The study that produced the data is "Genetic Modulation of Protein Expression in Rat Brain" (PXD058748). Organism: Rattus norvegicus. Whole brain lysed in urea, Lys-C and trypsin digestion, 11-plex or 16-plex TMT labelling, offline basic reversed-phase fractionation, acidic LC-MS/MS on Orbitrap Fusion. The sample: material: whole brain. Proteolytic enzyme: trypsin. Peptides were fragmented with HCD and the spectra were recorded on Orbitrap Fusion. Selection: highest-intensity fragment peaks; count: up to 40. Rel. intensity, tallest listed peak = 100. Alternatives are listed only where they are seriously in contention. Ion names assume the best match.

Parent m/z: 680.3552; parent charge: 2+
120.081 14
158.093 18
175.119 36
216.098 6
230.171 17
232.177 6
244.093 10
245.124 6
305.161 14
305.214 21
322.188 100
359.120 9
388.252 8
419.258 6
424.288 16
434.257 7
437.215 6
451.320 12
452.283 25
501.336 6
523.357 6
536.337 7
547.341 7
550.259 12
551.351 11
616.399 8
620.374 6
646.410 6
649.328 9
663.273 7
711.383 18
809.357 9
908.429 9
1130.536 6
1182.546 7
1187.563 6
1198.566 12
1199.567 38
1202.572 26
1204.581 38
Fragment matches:
175.119: y1
550.259: y6
649.328: y7
809.357: y8
908.429: y9
452.283: b1
551.351: b2
711.383: b3
158.093: y1-NH3
245.124: y2-NH3
424.288: a1
523.357: a2
120.081: F immonium
305.214: tag ion
Assignment: [TMTpro]-FVC[Carbamidomethyl]VGGSSSR
How sure: very strong
Mods: a TMTpro tag on the N-terminus and carbamidomethylation on C3
Formula: C51[13C]7H95N15[15N]2O18S
Calculated monoisotopic mass: 1358.6937 Da
Bond coverage: 5 of 9
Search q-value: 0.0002
Source protein: Uridine phosphorylase (Upp1, Q499V1)
Protein positions: 57-66
Precursor neutral mass: 1358.696 Da